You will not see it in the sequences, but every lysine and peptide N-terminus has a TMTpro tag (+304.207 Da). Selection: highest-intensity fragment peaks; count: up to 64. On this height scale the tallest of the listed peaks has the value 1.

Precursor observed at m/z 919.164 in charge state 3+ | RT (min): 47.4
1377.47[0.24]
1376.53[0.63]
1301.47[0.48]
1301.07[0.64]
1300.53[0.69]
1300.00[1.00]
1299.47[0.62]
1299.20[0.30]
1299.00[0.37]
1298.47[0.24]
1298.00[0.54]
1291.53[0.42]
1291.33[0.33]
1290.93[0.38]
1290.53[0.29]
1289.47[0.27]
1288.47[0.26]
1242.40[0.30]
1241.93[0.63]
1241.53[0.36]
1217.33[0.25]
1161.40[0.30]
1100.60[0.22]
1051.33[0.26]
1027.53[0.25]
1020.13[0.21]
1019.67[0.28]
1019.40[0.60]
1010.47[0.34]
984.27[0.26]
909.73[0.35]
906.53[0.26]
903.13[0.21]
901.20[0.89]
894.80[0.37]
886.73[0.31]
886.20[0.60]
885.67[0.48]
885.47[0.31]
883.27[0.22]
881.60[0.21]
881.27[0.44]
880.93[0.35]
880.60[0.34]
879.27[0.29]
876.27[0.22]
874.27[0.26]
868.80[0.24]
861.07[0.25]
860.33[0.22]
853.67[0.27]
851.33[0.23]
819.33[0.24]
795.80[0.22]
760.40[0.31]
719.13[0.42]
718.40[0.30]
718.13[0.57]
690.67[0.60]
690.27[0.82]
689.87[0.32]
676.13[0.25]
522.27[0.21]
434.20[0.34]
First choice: none found

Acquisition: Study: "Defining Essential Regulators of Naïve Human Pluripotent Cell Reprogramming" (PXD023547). Sample from Homo sapiens. Conditions of this sample: material: pluripotent stem cell chromatin; extract: anti-PCGF3+5 chromatin immunoprecipitation (RIME). Digest: trypsin. Mass spectrometer Orbitrap Fusion Lumos, fragmentation CID. Fragments were measured at unit resolution, so match them within 0.5 m/z.